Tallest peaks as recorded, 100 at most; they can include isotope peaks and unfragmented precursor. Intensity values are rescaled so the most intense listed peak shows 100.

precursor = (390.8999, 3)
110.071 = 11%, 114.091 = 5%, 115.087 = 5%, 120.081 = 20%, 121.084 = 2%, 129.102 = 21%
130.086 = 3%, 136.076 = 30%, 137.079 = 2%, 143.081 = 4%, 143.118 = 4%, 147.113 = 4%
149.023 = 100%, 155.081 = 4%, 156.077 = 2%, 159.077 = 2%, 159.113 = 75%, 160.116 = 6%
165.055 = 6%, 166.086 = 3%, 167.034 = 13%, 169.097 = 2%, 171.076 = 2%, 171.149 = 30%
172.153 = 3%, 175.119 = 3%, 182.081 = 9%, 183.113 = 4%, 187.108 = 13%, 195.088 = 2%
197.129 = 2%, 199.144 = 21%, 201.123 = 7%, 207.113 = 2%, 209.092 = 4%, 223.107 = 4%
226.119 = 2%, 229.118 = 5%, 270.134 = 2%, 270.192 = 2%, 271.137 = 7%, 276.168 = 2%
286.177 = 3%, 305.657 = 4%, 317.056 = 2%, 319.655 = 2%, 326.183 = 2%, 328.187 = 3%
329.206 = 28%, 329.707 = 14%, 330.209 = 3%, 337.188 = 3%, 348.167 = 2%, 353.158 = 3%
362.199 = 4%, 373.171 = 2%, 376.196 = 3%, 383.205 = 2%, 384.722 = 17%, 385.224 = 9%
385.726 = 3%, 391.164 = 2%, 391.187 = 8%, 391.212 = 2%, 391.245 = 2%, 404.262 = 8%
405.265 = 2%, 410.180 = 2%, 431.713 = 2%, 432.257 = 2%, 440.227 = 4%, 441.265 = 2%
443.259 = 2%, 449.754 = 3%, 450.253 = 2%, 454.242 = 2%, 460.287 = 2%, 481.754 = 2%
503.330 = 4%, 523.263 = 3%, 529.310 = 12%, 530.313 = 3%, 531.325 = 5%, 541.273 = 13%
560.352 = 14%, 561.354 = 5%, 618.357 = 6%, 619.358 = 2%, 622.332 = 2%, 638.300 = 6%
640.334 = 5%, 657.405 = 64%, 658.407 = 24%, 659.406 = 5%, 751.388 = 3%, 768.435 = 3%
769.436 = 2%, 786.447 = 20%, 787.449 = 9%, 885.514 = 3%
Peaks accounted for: 147.113 is y1, 404.262 is y3, 503.330 is y4, 560.352 is y5, 657.405 is y6, 329.206 is y6²⁺, 786.447 is y7, 885.514 is y8, 443.259 is y8²⁺, 187.108 is b2, 286.177 is b3, 129.102 is y1-H2O, 130.086 is y1-NH3, 768.435 is y7-H2O, 384.722 is y7-H2O²⁺, 169.097 is b2-H2O, 159.113 is a2, 328.187 is int VVE, 160.116 is a2 M+1, 329.707 is y6²⁺ M+1, 330.209 is y6²⁺ M+2, 385.224 is y7-H2O²⁺ M+1, 385.726 is y7-H2O²⁺ M+2, 405.265 is y3 M+1, 561.354 is y5 M+1, 658.407 is y6 M+1, 659.406 is y6 M+2, 769.436 is y7-H2O M+1, 787.449 is y7 M+1
Proposed sequence: SVVVEPGVTRK
Probability: 99%
Other contenders: nothing close
Modifications: none
Precursor mass error: +0.9 ppm
Organism: Homo sapiens
Measured neutral mass: 1169.678 Da

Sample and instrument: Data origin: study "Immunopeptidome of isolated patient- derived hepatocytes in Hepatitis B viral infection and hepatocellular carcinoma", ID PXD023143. Source species: Homo sapiens. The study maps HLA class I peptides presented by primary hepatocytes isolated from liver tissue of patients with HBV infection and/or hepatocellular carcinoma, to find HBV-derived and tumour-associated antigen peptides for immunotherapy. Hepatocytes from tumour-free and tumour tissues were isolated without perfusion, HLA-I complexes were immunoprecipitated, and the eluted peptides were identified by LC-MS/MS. Conditions of this sample: extract: HLA-I bound peptides (immunoprecipitation). Prep note: protease digestion skipped. Fragmentation was carried out by HCD, with Orbitrap Fusion Lumos as the instrument.